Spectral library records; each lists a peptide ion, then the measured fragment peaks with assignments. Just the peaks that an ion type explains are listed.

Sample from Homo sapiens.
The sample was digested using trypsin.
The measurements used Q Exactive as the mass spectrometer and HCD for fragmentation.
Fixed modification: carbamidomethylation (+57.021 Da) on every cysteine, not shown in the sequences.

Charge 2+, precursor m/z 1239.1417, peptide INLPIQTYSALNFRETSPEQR
175.119 32 y1
183.149 6 int LP-CO
211.144 6 int LP
228.134 27 b2
303.177 76 y2
339.203 13 int PIQ
341.218 9 b3
438.271 7 b4
512.246 9 y4-NH3
529.272 19 y4
616.305 11 y5
717.351 21 y6
846.393 11 y7
985.465 6 y8-NH3
1060.524 11 y18-NH3^2
1069.035 25 y18^2
1125.577 12 y19^2
1132.536 7 y9-NH3
1174.089 6 y20-NH3^2
1230.136 38 p-H2O^2
1230.633 100 p-NH3^2
1246.580 13 y10-NH3
1359.667 7 y11-NH3
1430.706 6 y12-NH3
1517.733 14 y13-NH3
1680.793 8 y14-NH3
1760.927 7 b15
1781.842 10 y15-NH3
1909.903 6 y16-NH3
2120.043 7 y18-NH3
2175.109 19 b19
Chance of being right: 99%